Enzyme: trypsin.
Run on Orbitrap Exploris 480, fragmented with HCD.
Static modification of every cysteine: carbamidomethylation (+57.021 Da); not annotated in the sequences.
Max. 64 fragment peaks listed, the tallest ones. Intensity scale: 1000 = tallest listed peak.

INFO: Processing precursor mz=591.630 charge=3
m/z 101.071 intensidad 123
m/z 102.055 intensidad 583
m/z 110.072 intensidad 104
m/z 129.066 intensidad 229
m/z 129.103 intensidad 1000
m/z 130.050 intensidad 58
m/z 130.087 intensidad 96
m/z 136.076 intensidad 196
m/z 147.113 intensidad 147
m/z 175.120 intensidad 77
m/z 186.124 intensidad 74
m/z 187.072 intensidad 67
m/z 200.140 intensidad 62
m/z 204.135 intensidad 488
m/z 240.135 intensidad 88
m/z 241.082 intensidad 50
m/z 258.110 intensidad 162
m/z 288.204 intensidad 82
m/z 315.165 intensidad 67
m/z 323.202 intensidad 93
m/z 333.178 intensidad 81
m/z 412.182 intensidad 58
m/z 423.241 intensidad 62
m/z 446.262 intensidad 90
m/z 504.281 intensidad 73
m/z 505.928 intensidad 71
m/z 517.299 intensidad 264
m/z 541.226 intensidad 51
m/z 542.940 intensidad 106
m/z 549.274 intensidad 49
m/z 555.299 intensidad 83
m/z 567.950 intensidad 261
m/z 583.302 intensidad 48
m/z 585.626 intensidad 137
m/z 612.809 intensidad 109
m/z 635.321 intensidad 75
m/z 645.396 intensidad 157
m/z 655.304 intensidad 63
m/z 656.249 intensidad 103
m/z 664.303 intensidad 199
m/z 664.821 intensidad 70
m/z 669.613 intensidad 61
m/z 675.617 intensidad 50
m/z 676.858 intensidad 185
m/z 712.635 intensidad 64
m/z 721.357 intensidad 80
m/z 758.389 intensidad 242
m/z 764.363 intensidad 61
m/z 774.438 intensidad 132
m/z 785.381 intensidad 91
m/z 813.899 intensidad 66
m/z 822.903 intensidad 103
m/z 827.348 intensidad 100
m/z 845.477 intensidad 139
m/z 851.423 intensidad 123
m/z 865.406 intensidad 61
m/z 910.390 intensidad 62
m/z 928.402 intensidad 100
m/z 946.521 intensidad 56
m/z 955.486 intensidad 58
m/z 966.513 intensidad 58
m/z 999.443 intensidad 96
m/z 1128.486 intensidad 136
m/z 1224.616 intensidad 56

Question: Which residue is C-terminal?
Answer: Lysine (K)

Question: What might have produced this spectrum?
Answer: AGEYKDYTAEKAIEGK (prob. 0.99)

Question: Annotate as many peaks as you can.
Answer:
101.071 → a2
102.055 → E immonium
129.066 → b2
129.103 → y1-H2O
130.087 → y1-NH3
136.076 → Y immonium
147.113 → y1
186.124 → y2-H2O
187.072 → internal GE
200.140 → internal KA
204.135 → y2
258.110 → b3
315.165 → y3-H2O
323.202 → y6^2
333.178 → y3
423.241 → y8^2
446.262 → y4
505.928 → y13^3
517.299 → y5
549.274 → b5
555.299 → y10^2
567.950 → y15^3
585.626 → parent-H2O^3
612.809 → y11^2
645.396 → y6
655.304 → b12-H2O^2
664.303 → b6
676.858 → y12^2
758.389 → y13^2
774.438 → y7
785.381 → b14^2
822.903 → y14^2
845.477 → y8
851.423 → y15^2
910.390 → b8-H2O
928.402 → b8
946.521 → y9
999.443 → b9
1128.486 → b10
1224.616 → y11